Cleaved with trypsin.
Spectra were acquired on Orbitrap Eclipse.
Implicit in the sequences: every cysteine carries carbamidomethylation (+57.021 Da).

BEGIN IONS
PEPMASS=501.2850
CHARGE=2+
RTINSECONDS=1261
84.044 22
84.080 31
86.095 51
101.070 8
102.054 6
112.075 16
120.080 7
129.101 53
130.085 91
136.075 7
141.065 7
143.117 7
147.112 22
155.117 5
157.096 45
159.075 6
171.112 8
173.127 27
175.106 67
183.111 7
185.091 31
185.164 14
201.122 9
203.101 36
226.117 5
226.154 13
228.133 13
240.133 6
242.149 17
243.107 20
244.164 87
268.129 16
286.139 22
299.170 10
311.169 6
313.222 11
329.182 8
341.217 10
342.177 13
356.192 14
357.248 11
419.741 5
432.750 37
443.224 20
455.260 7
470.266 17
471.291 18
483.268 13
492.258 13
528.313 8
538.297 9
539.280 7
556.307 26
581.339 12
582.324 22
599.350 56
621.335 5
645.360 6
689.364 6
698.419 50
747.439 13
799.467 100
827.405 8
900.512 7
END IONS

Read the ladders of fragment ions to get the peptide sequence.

The precursor has m/z 501.2850 and charge 2+, which gives a neutral mass of 1000.555 Da.

Series: y; read from: C-terminus; start: water plus a proton (19.018):
y1 147.112: +128.094 = K
y2 244.164: +97.052 = P
y3 357.248: +113.084 = L/I
y4 471.291: +114.043 = N
y5 599.350: +128.059 = Q
y6 698.419: +99.069 = V
y7 799.467: +101.048 = T
y8 900.512: +101.045 = T
The last y ion falls 101.05 short of MH+, which corresponds to T

We match the spectrum to TTTVQNLPK, calculated mass 1000.555 Da. The masses do not tell L from I, so that choice is not read from the ladders.

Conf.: 99%
Peak identities: y1 at 147.112, y2 at 244.164, y3 at 357.248, y4 at 471.291, y5 at 599.350, y6 at 698.419, y7 at 799.467, y8 at 900.512, b2 at 203.101, y1-H2O at 129.101, y1-NH3 at 130.085, y2-H2O at 226.154, y5-NH3 at 582.324, b2-H2O at 185.091, b3-H2O at 286.139, a2 at 175.106, int(TV-CO) at 173.127, int(TV-H2O) at 183.111, int(TV) at 201.122, int(VQ) at 228.133, int(QN) at 243.107, int(TVQ-H2O) at 311.169, int(TVQ) at 329.182, int(VQN) at 342.177, int(QNL) at 356.192, int(TVQN) at 443.224, int(VQNL) at 455.260, imm. Q-NH3 at 84.044, imm. K-NH3 at 84.080, imm. L/I at 86.095, imm. Q at 101.070